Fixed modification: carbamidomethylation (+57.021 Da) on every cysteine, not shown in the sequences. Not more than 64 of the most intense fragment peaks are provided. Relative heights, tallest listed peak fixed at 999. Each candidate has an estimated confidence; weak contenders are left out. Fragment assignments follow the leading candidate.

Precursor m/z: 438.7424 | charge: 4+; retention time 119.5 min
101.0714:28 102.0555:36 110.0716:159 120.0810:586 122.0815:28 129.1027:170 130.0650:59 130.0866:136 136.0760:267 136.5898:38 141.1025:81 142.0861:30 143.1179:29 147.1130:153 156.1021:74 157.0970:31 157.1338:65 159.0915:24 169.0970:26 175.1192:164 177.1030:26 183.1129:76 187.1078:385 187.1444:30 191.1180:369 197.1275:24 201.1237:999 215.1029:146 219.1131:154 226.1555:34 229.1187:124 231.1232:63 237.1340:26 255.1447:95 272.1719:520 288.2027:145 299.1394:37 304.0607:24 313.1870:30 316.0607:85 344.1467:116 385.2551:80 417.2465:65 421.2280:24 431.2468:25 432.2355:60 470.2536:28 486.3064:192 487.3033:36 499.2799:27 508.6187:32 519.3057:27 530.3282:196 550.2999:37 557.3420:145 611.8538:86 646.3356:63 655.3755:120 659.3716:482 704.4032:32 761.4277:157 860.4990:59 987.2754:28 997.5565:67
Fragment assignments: {"201.1237": "a(2)", "120.0810": "Imm-F", "272.1719": "y(2)", "187.1078": "internal VS", "191.1180": "internal FA-CO", "486.3064": "y(4)", "129.1027": "internal VG-CO", "175.1192": "y(1)", "110.0716": "Imm-H", "761.4277": "y(7)", "219.1131": "internal FA", "215.1029": "internal DV", "557.3420": "y(5)", "229.1187": "b(2)", "655.3755": "y(12)^2", "344.1467": "b(3)", "255.1447": "y(2)-NH3", "611.8538": "y(11)^2", "385.2551": "y(3)", "997.5565": "y(9)", "860.4990": "y(8)", "136.5898": "y(2)^2", "226.1555": "internal PK", "508.6187": "y(14)^3", "704.4032": "y(6)", "157.0970": "internal VG", "313.1870": "internal SPK", "519.3057": "internal PKHVG", "499.2799": "y(9)^2", "169.0970": "internal VS-H2O", "237.1340": "internal HV"}
Candidates:
  DIDVSPKHVGFATIPR - very strong
PTMs: none | Formula: C79H126N22O23 | Monoisotopic mass: 1750.9366 Da | Error: +2.2 ppm | Backbone bonds with an ion: 13 of 15 | Residues whose order the peaks leave open: D1-I2, P6-K7

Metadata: This sample is of Homo sapiens origin. The sample: method: Q Exactive, LC-MS/MS. Digestion enzyme: trypsin. Acquired with HCD fragmentation.